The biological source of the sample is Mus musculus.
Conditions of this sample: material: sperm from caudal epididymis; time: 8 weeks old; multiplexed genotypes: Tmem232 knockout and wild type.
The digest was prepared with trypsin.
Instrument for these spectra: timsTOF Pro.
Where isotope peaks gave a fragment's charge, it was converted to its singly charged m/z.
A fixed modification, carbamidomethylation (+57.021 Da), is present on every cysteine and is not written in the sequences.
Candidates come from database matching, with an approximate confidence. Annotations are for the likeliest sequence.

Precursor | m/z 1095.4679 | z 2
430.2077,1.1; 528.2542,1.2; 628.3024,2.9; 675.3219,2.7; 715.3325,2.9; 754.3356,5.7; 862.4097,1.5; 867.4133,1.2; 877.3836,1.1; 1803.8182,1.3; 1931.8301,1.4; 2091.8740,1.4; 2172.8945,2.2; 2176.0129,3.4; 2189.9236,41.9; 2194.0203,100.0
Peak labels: 754.3356 y6, 867.4133 y7 +I, 430.2077 b4, 2189.9236 precursor
Call: VCGLCGNFDDNAIN(deam)DFTTR, 0.55